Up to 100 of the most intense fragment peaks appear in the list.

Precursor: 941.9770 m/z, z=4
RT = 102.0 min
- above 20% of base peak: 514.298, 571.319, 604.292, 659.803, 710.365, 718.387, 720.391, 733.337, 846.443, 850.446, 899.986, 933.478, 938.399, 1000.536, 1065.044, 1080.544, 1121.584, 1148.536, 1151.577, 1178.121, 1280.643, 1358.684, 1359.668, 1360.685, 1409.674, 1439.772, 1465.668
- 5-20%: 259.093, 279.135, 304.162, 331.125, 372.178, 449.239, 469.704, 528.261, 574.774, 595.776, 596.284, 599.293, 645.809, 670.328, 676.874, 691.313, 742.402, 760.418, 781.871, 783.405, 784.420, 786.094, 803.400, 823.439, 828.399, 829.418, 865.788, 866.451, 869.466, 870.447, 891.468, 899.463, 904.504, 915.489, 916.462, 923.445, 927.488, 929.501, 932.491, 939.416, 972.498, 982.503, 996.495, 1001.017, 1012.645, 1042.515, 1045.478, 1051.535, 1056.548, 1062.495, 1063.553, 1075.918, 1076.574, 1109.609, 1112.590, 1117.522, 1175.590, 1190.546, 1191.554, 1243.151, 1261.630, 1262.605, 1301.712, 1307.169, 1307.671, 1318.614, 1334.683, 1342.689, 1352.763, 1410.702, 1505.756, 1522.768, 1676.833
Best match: FATHAAALSVRNLSPYVSNELLEEAFSQFGPIER at M+1 (prob. 90%)
Modified residues: none | Calculated mass: 3762.9006 Da | Share of listed intensity explained: 56% | Source protein: Splicing factor, proline- and glutamine-rich (SFPQ, P23246) | Protein positions: 366-399 | Measured neutral mass: 3763.879 Da (M+1 peak) | Order not shown by the fragments: F1-A5, V10-L13, P15-Y16, S18-N19, P31-I32, E33-R34
Matched peaks: internal-EE = 259.093 | y2 = 304.162 | internal-SNE = 331.125 | internal-LEE = 372.178 | y4 = 514.298 | b5 = 528.261 | y5 = 571.319 | b6 = 599.293 | b7 = 670.328 | b13^2+ = 676.874 | b20^3+ = 710.365 | y6 = 718.387 | b14^2+ = 720.391 | b15-NH3^2+ = 760.418 | b8 = 783.405 | y7-NH3 = 829.418 | y7 = 846.443 | b16^2+ = 850.446 | b9 = 870.447 | b17-NH3^2+ = 891.468 | b17^2+ = 899.986 | y8-NH3 = 916.462 | y8 = 933.478 | b19^2+ = 1000.536 | b20^2+ = 1065.044 | y9 = 1080.544 | b21-H2O^2+ = 1112.590 | b21^2+ = 1121.584 | y10 = 1151.577 | b22^2+ = 1178.121 | y11-H2O = 1262.605 | y11 = 1280.643 | b24^2+ = 1307.169 | b24^2+ isotope = 1307.671 | b25^2+ = 1342.689 | b13 = 1352.763 | y12 = 1409.674 | b14 = 1439.772 | y13 = 1522.768

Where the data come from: Species: Homo sapiens. The sample: material: lung tissue; clinical group: lung adenocarcinoma tumor; method: nanoLC-MS/MS, Q Exactive Plus, data-dependent, label-free. The sample was digested using trypsin. Fragmentation mode: HCD.